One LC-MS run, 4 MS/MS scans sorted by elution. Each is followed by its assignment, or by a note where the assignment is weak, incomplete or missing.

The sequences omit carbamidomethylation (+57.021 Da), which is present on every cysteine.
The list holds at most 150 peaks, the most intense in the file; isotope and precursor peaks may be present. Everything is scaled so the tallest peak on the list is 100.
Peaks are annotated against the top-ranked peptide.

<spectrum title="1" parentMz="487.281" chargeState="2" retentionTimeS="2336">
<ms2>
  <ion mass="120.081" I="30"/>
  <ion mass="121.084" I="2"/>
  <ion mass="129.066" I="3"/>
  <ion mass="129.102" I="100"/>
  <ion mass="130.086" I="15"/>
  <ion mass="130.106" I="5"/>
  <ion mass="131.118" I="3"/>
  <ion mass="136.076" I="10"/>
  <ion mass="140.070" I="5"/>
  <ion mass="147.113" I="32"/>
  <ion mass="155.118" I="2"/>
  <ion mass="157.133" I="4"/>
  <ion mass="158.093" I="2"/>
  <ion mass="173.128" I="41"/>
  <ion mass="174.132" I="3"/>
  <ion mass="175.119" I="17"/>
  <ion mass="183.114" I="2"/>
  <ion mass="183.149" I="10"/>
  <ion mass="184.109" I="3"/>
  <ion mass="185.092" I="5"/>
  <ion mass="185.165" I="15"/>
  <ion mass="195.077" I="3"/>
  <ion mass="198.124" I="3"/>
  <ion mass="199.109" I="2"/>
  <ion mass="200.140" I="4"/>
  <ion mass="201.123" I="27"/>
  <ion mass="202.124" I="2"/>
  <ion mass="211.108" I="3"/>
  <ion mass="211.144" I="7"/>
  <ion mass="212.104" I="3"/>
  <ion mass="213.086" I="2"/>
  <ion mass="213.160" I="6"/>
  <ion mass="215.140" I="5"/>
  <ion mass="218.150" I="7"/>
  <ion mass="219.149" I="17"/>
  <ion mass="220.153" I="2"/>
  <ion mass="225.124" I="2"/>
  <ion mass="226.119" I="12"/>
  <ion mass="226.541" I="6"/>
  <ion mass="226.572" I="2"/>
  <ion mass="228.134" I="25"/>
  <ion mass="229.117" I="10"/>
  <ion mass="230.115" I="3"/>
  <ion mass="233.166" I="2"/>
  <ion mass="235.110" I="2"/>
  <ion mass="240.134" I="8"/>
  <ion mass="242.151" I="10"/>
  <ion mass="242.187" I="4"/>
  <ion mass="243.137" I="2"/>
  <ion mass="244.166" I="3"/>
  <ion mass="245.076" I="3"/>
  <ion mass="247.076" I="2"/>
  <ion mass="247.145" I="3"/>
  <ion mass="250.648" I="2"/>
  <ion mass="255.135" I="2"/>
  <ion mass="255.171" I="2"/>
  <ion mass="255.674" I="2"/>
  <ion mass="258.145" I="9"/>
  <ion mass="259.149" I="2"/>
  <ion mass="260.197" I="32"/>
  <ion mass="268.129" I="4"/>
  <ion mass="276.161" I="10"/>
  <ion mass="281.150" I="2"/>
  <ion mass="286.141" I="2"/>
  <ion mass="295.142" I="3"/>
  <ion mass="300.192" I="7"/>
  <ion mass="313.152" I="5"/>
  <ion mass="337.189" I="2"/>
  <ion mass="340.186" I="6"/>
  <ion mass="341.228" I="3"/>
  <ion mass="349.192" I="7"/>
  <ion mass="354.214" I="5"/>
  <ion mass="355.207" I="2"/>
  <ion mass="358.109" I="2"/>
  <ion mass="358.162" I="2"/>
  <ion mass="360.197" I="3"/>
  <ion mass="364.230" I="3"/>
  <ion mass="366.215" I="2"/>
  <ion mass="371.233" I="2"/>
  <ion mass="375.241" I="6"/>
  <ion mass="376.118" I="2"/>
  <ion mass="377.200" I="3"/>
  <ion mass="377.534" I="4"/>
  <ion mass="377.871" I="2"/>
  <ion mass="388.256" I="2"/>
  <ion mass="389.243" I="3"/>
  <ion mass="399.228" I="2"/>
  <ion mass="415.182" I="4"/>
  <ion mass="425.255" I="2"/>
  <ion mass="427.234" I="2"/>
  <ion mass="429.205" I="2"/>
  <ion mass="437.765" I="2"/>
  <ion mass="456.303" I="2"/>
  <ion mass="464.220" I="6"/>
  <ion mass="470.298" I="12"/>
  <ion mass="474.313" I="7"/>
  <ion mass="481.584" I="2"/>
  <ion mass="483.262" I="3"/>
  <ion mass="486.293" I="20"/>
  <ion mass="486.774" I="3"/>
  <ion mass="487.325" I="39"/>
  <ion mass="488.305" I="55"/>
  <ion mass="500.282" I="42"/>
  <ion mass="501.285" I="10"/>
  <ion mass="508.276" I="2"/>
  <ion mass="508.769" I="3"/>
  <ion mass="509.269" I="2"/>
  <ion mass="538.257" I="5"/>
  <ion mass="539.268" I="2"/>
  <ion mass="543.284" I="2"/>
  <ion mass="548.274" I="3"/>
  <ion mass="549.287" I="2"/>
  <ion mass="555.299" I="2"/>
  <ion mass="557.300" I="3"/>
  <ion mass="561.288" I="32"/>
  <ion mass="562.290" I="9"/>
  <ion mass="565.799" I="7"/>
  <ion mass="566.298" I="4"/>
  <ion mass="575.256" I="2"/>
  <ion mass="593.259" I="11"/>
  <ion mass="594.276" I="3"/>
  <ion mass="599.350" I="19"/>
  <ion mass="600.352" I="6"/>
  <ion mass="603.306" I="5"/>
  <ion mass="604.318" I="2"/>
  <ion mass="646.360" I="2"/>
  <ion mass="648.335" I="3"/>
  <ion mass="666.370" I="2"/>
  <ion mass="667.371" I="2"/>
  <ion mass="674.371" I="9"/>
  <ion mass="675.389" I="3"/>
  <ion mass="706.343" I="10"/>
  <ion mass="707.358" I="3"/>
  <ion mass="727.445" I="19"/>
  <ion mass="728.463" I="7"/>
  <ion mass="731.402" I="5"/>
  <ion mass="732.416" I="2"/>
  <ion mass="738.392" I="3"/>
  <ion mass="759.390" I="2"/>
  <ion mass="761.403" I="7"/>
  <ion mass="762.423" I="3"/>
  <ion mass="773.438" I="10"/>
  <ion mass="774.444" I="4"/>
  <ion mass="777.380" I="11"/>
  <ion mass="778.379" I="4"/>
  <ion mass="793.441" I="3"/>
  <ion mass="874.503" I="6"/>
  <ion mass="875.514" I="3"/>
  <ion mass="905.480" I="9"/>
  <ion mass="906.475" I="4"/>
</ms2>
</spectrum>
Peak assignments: 129.102 [y1-18], 173.128 [a2], 561.288 [y5], 147.113 [y1], 201.123 [b2], 130.086 [y1-17], 773.438 [y7], 674.371 [y6], 258.145 [y2-18], 562.290 [y5 iso1], 300.192 [b3], 130.106 [y1-18 iso1], 774.444 [y7 iso1], 268.129 [int PST-18], 415.182 [int PSTE], 377.200 [y3], 174.132 [a2 iso1], 259.149 [y2-18 iso1], 281.150 [y5(2+)], 286.141 [int PST], 183.114 [b2-18]
Peptide call: SLVIPSTEK
ID confidence: 85%
Apparently also in the isolation window: QTTPQKAIEDMAK (3+, m/z 487.58): 218.150 [y2], 230.115 [b2], 349.192 [y3], 464.220 [y4], 593.259 [y5], 706.343 [y6], 777.380 [y7], 905.480 [y8]

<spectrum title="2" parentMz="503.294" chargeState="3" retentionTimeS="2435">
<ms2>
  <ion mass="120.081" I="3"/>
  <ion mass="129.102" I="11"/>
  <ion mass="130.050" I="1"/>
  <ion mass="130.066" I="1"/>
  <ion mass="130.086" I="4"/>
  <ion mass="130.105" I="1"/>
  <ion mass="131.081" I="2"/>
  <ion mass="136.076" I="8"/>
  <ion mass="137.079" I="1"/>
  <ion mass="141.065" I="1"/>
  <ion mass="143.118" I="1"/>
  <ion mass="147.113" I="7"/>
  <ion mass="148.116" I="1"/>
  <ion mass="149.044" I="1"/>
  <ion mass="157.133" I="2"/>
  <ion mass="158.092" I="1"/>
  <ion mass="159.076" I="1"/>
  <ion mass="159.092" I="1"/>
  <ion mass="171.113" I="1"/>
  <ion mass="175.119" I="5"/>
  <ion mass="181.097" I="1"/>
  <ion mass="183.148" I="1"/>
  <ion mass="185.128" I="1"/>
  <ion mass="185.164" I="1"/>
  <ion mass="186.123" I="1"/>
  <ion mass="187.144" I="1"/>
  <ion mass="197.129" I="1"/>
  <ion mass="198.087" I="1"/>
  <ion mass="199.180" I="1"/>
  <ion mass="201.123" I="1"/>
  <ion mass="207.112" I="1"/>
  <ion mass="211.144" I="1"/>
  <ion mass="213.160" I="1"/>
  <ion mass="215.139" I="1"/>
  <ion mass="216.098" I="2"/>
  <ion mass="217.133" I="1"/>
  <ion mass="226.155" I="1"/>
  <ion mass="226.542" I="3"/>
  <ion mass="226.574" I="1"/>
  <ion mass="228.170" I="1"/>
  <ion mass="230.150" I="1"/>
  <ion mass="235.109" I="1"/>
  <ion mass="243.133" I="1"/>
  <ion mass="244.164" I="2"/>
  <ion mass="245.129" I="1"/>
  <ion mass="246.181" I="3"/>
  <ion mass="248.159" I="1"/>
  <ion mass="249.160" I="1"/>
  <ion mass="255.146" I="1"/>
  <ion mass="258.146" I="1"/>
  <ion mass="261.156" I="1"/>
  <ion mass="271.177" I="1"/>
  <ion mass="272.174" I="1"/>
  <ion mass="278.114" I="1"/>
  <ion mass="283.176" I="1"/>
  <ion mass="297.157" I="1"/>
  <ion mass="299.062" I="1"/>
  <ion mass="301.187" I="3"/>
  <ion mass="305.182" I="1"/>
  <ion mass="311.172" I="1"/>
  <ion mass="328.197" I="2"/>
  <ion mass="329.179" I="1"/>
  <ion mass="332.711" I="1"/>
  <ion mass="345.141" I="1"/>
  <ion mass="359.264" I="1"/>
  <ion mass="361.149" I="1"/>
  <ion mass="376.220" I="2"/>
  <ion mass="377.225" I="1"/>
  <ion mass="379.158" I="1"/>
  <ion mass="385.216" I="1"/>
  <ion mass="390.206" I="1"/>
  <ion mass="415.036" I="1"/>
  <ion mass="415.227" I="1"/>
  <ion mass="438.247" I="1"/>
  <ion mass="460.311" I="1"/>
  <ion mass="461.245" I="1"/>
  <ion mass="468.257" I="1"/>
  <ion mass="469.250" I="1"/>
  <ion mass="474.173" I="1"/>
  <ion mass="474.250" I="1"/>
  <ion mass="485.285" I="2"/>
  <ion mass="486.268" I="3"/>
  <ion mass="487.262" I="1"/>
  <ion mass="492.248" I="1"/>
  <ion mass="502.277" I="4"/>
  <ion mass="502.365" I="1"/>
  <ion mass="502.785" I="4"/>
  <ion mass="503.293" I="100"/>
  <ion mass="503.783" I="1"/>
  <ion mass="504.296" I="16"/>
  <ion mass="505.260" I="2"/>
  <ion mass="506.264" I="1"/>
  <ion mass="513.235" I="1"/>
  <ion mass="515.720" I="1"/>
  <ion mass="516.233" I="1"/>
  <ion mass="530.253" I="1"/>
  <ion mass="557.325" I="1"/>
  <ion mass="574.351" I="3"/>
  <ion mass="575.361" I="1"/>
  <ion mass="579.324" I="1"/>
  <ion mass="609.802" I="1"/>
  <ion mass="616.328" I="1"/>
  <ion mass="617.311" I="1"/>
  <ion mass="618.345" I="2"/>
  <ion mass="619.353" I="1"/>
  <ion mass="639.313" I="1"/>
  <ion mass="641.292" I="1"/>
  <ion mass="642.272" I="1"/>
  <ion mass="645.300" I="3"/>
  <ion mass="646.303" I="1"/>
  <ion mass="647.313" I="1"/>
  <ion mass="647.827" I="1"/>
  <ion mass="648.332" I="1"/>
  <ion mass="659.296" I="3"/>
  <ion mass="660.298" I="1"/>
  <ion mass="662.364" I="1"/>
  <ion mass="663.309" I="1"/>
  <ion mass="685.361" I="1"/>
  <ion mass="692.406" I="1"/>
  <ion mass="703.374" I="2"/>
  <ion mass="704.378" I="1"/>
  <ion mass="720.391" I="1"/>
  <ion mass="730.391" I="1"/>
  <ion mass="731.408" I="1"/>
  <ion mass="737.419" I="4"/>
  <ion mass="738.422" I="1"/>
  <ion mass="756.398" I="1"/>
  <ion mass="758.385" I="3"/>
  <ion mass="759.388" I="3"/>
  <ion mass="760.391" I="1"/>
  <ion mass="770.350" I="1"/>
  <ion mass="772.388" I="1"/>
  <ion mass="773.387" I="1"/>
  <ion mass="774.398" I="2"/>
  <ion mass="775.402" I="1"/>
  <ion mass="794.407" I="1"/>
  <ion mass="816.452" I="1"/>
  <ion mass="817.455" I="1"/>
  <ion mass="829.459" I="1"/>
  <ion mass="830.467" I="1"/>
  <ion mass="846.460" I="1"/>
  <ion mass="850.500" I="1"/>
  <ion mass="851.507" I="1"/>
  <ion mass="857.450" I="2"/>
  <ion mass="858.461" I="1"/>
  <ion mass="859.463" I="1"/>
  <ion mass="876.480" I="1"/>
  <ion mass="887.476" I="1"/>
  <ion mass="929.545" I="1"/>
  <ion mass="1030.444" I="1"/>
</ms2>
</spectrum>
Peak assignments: 503.293 [prec(3+)], 175.119 [y1], 703.374 [y6], 157.133 [a2], 816.452 [y7], 461.245 [y4], 158.092 [y1-17], 704.378 [y6 iso1], 579.324 [b5], 390.206 [y3], 662.364 [y11(2+)], 185.128 [b2], 817.455 [y7 iso1], 692.406 [b6], 929.545 [y8], 685.361 [y6-18]
Peptide call: ALKEHLIEIANTR
ID confidence: 60%
Apparently also in the isolation window: GKSQEEIYNTIVK (3+, m/z 503.60): 147.113 [y1], 186.123 [b2], 246.181 [y2], 359.264 [y3], 460.311 [y4], 530.253 [b5], 574.351 [y5], 659.296 [b6], 737.419 [y6], 850.500 [y7]

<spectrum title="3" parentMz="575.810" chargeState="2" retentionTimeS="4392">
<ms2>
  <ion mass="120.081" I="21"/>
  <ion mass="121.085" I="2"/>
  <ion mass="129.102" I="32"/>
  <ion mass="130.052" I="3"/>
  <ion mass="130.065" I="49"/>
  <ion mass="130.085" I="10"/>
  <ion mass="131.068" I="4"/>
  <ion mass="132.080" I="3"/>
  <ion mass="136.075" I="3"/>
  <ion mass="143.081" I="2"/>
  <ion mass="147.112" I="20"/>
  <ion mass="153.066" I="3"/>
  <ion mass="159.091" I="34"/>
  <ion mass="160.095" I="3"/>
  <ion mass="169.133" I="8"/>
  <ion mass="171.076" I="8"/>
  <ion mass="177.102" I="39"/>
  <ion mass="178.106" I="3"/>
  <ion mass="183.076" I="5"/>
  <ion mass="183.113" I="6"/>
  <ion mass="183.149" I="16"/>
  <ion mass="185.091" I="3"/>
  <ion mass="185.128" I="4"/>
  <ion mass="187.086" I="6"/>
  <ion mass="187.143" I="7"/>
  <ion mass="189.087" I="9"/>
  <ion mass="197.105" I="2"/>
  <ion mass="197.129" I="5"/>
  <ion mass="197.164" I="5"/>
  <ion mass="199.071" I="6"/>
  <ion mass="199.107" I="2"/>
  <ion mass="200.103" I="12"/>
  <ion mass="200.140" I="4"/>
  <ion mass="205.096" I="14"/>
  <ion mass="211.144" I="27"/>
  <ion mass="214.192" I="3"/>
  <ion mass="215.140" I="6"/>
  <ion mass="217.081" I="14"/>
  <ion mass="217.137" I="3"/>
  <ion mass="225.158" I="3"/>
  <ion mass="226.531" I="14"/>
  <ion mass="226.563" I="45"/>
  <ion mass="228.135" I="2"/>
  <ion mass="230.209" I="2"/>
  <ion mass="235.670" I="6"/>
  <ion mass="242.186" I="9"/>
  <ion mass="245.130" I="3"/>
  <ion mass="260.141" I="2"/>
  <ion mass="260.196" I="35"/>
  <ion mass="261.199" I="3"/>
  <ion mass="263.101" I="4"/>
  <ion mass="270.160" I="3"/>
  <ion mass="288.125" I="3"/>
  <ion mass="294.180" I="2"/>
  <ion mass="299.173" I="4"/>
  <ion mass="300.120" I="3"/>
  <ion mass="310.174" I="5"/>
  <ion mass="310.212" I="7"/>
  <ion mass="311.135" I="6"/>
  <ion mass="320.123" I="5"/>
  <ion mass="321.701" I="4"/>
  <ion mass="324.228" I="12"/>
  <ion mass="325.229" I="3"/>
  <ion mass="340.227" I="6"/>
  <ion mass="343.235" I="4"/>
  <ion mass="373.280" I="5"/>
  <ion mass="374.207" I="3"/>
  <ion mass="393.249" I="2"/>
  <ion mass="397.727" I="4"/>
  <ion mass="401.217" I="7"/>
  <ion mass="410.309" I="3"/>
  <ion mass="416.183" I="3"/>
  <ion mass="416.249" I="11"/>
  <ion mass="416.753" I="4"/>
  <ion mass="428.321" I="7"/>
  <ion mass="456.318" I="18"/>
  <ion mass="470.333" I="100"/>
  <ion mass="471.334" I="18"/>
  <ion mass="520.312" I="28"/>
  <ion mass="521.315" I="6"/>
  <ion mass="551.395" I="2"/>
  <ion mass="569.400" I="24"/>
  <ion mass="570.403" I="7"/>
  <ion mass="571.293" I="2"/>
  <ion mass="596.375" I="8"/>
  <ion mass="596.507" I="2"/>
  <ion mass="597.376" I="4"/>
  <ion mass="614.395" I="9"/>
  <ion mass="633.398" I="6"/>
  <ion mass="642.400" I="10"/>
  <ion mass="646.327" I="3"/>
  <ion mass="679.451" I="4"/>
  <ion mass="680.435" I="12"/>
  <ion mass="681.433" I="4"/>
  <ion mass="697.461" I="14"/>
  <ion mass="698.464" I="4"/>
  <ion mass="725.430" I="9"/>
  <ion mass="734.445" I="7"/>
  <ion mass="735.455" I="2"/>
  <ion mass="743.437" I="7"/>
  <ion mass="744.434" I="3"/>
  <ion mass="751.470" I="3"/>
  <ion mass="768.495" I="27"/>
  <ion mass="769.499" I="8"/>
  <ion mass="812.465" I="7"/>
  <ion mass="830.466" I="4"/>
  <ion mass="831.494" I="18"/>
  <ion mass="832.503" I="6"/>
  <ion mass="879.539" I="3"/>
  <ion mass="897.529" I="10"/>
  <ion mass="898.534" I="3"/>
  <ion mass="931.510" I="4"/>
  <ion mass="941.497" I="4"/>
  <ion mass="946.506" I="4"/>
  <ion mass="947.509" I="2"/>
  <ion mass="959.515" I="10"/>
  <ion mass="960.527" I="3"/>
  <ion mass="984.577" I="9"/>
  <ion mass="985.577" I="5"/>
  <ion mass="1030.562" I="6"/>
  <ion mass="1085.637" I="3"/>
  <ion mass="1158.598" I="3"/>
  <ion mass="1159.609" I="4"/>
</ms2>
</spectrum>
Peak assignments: none
Peptide call: none found
Part of the spectrum fits: KITIWTSEAQVPILK (3+, m/z 576.34): 147.112 [y1], 242.186 [b2], 260.196 [y2], 343.235 [b3], 373.280 [y3], 456.318 [b4], 470.333 [y4], 569.400 [y5], 642.400 [b5], 697.461 [y6], 768.495 [y7], 959.515 [b8], 984.577 [y9], 1030.562 [b9]

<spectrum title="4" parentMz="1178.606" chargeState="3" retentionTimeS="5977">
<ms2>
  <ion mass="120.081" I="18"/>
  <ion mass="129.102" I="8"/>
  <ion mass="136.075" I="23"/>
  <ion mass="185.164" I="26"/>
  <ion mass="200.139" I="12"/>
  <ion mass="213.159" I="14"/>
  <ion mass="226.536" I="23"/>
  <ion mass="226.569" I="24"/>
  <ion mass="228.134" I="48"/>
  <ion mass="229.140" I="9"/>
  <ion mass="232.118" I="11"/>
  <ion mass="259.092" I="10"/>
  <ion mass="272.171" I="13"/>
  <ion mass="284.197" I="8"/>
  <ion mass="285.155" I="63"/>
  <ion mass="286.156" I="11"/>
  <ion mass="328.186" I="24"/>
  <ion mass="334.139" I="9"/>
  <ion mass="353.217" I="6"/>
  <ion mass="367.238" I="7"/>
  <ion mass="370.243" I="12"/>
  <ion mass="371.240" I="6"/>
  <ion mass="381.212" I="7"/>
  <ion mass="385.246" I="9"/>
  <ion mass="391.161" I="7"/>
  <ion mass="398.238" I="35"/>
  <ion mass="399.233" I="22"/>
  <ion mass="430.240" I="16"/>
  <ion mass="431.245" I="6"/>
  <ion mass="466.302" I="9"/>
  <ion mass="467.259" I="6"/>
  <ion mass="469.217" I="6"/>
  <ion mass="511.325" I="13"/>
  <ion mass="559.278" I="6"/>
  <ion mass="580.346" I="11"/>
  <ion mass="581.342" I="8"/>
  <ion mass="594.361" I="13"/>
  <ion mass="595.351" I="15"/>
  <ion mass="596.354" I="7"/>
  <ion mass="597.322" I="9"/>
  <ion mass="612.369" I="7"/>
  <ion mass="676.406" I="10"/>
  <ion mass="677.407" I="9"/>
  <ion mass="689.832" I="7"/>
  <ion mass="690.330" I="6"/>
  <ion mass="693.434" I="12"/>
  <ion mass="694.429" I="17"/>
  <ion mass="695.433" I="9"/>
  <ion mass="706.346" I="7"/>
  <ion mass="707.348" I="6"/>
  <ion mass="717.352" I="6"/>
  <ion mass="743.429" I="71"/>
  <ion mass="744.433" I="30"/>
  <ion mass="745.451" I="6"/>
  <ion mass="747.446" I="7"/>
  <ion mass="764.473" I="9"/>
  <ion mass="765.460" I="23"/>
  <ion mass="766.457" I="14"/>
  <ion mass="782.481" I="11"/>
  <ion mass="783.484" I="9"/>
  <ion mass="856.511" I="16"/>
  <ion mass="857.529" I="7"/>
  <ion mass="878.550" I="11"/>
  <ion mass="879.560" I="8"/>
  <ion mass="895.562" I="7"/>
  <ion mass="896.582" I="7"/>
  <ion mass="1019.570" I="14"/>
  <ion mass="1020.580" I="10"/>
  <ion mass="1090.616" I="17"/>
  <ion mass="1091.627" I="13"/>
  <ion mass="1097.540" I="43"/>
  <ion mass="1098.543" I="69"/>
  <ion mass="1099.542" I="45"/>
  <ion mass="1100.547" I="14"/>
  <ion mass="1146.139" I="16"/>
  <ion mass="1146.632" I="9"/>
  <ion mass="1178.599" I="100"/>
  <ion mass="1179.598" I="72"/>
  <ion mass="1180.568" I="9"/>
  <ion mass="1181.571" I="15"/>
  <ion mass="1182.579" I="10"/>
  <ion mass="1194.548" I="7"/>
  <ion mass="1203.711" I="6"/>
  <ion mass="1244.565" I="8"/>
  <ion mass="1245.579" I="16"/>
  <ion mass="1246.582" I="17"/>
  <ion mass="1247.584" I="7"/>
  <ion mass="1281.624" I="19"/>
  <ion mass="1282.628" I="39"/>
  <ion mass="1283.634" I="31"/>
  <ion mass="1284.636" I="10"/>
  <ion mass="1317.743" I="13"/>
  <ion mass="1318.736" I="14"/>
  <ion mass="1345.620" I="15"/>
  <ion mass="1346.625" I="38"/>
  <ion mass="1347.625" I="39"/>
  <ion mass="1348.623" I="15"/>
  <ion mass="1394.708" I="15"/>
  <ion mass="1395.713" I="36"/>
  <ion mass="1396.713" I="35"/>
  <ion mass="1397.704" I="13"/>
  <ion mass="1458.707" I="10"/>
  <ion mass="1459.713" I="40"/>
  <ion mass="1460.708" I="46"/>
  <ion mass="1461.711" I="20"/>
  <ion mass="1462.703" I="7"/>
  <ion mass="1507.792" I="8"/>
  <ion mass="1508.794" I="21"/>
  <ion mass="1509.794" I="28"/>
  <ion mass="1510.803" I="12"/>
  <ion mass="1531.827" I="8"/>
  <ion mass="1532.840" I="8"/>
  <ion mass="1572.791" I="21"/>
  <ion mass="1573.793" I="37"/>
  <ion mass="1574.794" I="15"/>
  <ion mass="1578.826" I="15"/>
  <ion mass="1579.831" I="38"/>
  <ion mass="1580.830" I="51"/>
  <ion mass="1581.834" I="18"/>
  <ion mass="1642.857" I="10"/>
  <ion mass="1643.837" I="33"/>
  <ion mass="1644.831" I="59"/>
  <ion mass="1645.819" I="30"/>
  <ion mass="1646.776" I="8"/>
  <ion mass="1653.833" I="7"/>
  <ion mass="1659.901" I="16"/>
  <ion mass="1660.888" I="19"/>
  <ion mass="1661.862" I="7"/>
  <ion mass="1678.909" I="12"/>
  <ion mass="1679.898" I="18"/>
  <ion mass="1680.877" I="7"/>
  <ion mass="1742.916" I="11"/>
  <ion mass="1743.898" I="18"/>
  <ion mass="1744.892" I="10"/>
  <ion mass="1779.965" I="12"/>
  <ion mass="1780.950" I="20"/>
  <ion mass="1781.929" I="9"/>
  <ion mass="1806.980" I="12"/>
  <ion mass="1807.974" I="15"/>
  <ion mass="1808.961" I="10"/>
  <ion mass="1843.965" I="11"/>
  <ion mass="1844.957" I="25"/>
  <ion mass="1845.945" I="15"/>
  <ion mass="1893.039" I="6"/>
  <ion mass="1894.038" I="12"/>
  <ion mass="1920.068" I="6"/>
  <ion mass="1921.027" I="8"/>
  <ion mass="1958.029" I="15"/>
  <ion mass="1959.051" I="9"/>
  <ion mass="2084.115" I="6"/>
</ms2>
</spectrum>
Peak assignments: none
Peptide call: no peptide assigned

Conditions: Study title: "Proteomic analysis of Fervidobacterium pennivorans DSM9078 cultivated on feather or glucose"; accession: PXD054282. Sample organism: Fervidobacterium pennivorans DSM 9078. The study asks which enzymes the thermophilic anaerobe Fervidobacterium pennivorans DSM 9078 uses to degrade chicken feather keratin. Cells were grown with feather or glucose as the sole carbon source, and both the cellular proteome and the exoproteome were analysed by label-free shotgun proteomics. The sample: strain: DSM 9078; genome: CP003260. Enzymatic digestion was performed using trypsin. Analysis was carried out on Orbitrap Exploris 480.